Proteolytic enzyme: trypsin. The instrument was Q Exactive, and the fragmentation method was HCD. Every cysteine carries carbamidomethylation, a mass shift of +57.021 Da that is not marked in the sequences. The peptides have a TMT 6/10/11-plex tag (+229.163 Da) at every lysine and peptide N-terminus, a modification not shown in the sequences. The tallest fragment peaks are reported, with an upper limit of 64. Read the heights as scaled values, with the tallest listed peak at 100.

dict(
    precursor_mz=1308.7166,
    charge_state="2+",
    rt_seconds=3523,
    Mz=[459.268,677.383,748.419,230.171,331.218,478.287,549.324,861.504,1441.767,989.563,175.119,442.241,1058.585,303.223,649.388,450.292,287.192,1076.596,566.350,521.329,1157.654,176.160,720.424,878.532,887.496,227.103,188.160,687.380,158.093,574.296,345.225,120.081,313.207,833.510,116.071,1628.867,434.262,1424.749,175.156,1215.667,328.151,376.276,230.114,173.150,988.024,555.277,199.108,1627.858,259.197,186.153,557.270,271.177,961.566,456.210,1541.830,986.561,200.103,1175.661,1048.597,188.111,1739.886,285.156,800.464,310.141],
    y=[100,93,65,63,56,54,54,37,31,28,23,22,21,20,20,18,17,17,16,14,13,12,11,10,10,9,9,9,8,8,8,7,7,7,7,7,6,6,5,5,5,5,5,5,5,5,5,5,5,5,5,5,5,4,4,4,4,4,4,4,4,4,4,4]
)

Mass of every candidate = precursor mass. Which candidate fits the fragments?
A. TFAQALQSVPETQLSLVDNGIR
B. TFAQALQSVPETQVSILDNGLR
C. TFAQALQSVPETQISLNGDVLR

B - TFAQALQSVPETQVSILDNGLR. Matched b and y ions: 17 for A, 20 for B and 14 for C.

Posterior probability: 0.99
Annotated peaks: 175.119 [y1], 345.225 [y3], 459.268 [y4], 574.296 [y5], 687.380 [y6], 800.464 [y7], 887.496 [y8], 986.561 [y9], 1215.667 [y11], 1441.767 [y13], 1627.858 [y15], 331.218 [b1], 478.287 [b2], 549.324 [b3], 677.383 [b4], 748.419 [b5], 861.504 [b6], 989.563 [b7], 1076.596 [b8], 1175.661 [b9], 158.093 [y1-NH3], 271.177 [y2-NH3], 442.241 [y4-NH3], 557.270 [y5-NH3], 1424.749 [y13-NH3], 1058.585 [b8-H2O], 1157.654 [b9-H2O], 303.223 [a1], 450.292 [a2], 521.329 [a3], 649.388 [a4], 720.424 [a5], 833.510 [a6], 961.566 [a7], 1048.597 [a8], 199.108 [PE-CO internal], 200.103 [AQ internal], 227.103 [PE internal], 230.114 [TQ internal], 285.156 [NGL internal], 310.141 [PET-H2O internal], 328.151 [PET internal], 456.210 [PETQ internal], 555.277 [PETQV internal], 120.081 [imm. F], 230.171 [tag ion], 1628.867 [y15 isotope]